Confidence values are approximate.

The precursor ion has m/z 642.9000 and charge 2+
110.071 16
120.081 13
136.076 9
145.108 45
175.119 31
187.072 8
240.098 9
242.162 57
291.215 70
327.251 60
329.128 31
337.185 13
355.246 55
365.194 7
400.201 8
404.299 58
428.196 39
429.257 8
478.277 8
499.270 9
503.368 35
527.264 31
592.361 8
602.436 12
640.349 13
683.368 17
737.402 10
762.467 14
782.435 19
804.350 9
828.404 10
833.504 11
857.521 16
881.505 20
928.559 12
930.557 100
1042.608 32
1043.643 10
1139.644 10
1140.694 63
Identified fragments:
291.215: y1
404.299: y2
503.368: y3
602.436: y4
762.467: y5
833.504: y6
930.557: y7
1043.643: y8
242.162: b1
355.246: b2
683.368: b5
782.435: b6
881.505: b7
327.251: a2
329.128: PAC[Carbamidomethyl] internal
428.196: PAC[Carbamidomethyl]V internal
527.264: PAC[Carbamidomethyl]VV internal
640.349: PAC[Carbamidomethyl]VVL internal
145.108: cleaved tag
Best candidate: [iTRAQ4plex]-PIPAC[Carbamidomethyl]VVLK[iTRAQ4plex]
Match confidence: 0.99
Modified residues: an iTRAQ 4-plex tag on the N-terminus, carbamidomethylation on C5 and an iTRAQ 4-plex tag on K9
Formula: C54[13C]6H105N13[15N]2O13S
Mass error: -1.9 ppm
Bond coverage: 8 of 8
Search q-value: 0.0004

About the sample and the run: Taxonomy: Mus musculus. Conditions of this sample: material: sperm; itraq mix: Cmtm4 knockout and wild type. Digestion enzyme: trypsin. What were the spectra measured on? Q Exactive.